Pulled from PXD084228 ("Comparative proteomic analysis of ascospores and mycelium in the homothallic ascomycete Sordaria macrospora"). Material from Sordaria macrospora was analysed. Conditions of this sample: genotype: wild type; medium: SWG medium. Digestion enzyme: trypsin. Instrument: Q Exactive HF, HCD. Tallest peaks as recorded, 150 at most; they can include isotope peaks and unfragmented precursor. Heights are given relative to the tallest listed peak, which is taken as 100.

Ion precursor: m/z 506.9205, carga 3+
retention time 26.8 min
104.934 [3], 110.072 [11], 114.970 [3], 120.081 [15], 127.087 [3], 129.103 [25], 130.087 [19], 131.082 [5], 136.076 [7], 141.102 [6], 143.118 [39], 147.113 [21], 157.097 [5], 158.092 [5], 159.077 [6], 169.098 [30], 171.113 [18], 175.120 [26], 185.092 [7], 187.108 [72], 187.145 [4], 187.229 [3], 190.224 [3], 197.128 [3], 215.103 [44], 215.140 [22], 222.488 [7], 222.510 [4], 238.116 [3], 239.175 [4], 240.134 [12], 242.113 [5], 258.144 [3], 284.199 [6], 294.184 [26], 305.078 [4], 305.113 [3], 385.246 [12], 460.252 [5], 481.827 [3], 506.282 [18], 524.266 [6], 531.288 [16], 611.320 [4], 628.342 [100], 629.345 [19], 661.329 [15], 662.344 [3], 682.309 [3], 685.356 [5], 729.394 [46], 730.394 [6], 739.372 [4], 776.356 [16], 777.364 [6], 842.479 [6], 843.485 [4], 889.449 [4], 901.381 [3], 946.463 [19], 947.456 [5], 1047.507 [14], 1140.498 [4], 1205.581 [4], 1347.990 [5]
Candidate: VDVGTTGLDHTEFK
Match confidence: confident, 99%
Other candidates: n/a
Formula: C66H103N17O24 | Monoisotopic mass: 1517.7362 Da | Precursor mass error: +2.3 ppm | Bond coverage: 10 of 13 | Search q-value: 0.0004 | Residues the ladder does not order: V1-D2, G4-T5, T11-E12
Peak assignments: 110.07 immonium H, 120.08 immonium F, 129.10 y1-H2O, 130.09 y1-NH3, 147.11 y1, 187.11 a2, 215.10 b2, 240.13 int. VGT-H2O, 258.14 int. VGT, 294.18 y2, 524.27 y4, 661.33 y5, 776.36 y6, 777.36 y6 isotope, 889.45 y7, 946.46 y8, 1047.51 y9, 1205.58 y11